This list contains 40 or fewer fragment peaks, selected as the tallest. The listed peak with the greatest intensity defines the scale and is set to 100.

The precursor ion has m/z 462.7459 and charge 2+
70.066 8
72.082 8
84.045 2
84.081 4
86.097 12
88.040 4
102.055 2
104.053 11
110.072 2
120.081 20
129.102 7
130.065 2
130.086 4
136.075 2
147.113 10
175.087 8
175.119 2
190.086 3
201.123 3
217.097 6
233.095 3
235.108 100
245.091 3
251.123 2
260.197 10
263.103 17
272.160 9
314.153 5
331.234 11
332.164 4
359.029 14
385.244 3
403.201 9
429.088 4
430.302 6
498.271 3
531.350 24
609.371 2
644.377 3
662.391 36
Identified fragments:
y1 +K: 147.113
y2 +L: 260.197
y3 +A: 331.234
y4 +V: 430.302
y5 +T: 531.350
y6 +M: 662.391
b2 +DF: 263.103
y1-18: 129.102
y1-17: 130.086
y6-18: 644.377
b2-18: 245.091
a1: 88.040
a2: 235.108
int(TV): 201.123
int(MT): 233.095
int(TVA): 272.160
int(MTV-18): 314.153
int(MTV): 332.164
int(TVAL): 385.244
int(MTVA): 403.201
imm(V): 72.082
imm(K-17): 84.081
imm(L/I): 86.097
imm(M): 104.053
imm(F): 120.081
Candidates, best first:
* DFMTVALK, probability 0.99
Molecular formula: C42H69N9O12S
Calculated mass: 923.4786 Da
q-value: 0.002
Neutral mass: 923.477 Da

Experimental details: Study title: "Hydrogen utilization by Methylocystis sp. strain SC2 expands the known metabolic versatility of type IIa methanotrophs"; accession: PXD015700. The sample was taken from Methylocystis hydrogenophila. Conditions of this sample: strain: SC2; material: cells. Proteins were subjected to digestion with trypsin. Instrument = Q Exactive.